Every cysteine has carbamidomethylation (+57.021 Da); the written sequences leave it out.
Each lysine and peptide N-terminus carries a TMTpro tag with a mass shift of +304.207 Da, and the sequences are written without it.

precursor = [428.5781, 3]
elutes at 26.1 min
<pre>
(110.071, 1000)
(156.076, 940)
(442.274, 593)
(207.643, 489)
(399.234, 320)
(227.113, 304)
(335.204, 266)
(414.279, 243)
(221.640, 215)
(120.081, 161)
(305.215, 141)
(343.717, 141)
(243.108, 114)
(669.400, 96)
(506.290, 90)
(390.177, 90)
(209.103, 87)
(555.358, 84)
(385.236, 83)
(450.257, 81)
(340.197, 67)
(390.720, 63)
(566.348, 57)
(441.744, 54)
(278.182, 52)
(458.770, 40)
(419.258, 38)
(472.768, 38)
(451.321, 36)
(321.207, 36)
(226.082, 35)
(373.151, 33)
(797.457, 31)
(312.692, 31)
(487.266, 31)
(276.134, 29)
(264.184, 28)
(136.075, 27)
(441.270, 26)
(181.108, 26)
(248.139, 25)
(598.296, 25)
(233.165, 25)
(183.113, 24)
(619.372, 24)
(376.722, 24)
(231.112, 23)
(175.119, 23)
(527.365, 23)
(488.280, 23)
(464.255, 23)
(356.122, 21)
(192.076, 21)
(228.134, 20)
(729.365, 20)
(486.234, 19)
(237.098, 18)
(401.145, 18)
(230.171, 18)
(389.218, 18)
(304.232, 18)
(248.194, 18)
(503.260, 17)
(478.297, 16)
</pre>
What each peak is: 110.07 -> H immonium, 156.08 -> y1, 442.27 -> b1, 399.23 -> b4²⁺, 227.11 -> y2, 335.20 -> b3²⁺, 414.28 -> a1, 221.64 -> b1²⁺, 120.08 -> F immonium, 305.22 -> intact tag, 243.11 -> internal NQ, 669.40 -> b3, 390.18 -> internal NQF, 209.10 -> y2-H2O, 555.36 -> b2, 340.20 -> y3, 390.72 -> b4-NH3²⁺, 278.18 -> b2²⁺, 472.77 -> b5²⁺, 797.46 -> b4, 487.27 -> y4, 276.13 -> internal QF, 248.14 -> internal QF-CO, 598.30 -> y5-NH3, 527.37 -> a2, 464.26 -> b5-NH3²⁺, 228.13 -> internal LN, 729.37 -> y6, 389.22 -> internal QFI, 503.26 -> internal LNQF
Peptide call: HLNQFIAH, secure, 99%
Mods: only the fixed ones
Precursor error: +1.4 ppm
Explained intensity: 75%
Protein match: Trafficking protein particle complex subunit 2 (TRAPPC2, P0DI81)
Measured neutral mass: 1282.712 Da
Peptide ends: one end was not made by the enzyme
Residues whose order the peaks leave open: none

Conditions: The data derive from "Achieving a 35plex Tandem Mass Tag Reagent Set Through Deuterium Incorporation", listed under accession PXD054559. The sample was prepared from Homo sapiens. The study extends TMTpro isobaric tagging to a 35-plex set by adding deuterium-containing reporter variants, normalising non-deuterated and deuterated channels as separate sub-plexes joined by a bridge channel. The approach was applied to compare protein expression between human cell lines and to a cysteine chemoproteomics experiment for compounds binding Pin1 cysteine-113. Protein cleavage by trypsin. These are HCD spectra.